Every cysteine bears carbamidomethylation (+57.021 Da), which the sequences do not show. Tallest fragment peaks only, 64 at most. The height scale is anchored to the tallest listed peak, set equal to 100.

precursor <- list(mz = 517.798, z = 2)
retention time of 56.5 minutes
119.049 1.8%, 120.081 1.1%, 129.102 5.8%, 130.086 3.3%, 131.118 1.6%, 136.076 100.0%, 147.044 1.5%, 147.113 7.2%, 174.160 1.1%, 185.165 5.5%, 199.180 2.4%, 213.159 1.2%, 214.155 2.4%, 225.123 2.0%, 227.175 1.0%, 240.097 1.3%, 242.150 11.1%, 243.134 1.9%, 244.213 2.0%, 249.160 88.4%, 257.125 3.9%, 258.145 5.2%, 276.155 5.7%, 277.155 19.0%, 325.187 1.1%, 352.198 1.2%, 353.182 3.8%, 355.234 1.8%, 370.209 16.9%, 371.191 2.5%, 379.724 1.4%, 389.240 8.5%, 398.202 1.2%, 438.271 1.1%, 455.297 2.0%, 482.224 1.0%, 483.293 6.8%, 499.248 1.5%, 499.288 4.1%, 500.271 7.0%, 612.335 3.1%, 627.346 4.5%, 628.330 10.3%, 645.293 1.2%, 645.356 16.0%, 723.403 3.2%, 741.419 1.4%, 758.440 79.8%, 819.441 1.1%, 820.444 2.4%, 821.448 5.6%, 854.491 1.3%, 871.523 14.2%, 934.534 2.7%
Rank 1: YILQQLEK - firm, 99%
Modifications: none
Elemental formula: C48H79N11O14
Matched intensity: 91%
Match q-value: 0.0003
Observed mass: 1033.581 Da
Order not shown by the fragments: none
Fragment annotation: 147.11 y1, 276.16 y2, 389.24 y3, 645.36 y5, 758.44 y6, 379.72 y6²⁺, 871.52 y7, 277.16 b2, 129.10 y1-H2O, 130.09 y1-NH3, 258.15 y2-H2O, 499.29 y4-H2O, 500.27 y4-NH3, 627.35 y5-H2O, 628.33 y5-NH3, 854.49 y7-NH3, 249.16 a2, 199.18 int. IL-CO, 214.16 int. LQ-CO, 225.12 int. LE-H2O, 227.18 int. IL, 242.15 int. LQ, 243.13 int. LE, 257.13 int. QQ, 353.18 int. QLE-H2O, 355.23 int. ILQ, 370.21 int. LQQ, 371.19 int. QLE, 483.29 int. ILQQ, 499.25 int. QQLE, 136.08 immonium Y

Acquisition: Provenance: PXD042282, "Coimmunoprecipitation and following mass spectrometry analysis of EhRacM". The biological source of the sample is Entamoeba histolytica HM-1:IMSS. Experimental condition: strain: HM-1:IMSS; material: trophozoites; genotype: HA-EhRacM overexpression; treatment: DSP crosslinking; medium: BIS medium; extract: anti-HA co-immunoprecipitation eluate. Protease for the digest: trypsin. Acquired on Orbitrap Fusion Lumos.